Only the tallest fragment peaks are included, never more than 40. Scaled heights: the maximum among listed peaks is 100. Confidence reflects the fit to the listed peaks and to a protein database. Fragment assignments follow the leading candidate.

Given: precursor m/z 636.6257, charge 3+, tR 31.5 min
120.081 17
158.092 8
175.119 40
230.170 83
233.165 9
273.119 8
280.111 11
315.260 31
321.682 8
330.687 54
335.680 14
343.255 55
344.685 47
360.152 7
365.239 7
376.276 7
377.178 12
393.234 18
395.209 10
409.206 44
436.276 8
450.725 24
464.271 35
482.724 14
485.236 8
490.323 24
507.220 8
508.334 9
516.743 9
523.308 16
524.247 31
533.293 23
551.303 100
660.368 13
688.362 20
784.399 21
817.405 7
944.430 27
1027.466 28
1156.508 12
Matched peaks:
ion	m/z
immonium F	120.081
y1-NH3	158.092
y1	175.119
tag ion	230.170
y2-NH3	273.119
b4-H2O++	335.680
b4++	344.685
y3-NH3	360.152
a1	365.239
y3	377.178
b1	393.234
b5++	409.206
a2	436.276
b2	464.271
b6++	482.724
y4-NH3	507.220
a3	523.308
y4	524.247
b3-H2O	533.293
b3	551.303
a4	660.368
b4	688.362
y6	784.399
b5	817.405
y7	944.430
y8-CH4SO	1027.466
y9-CH4SO	1156.508
Proposed peptides:
* [TMT6plex]-YASHEM[Oxidation]C[Carbamidomethyl]FLFSDR - 99%
Modifications: a TMT 6/10/11-plex tag on the N-terminus, oxidation on M6 and carbamidomethylation on C7
Calculated monoisotopic mass: 1906.8545 Da
Matched intensity: 72%
From protein: Adenylosuccinate lyase (Adsl, A6HSY1)
Residues: 21-33
Neutral mass: 1906.855 Da

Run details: Organism(s): Rattus norvegicus. Conditions of this sample: material: whole brain. Peptides were generated by digestion with trypsin. Instrument: Orbitrap Fusion, HCD.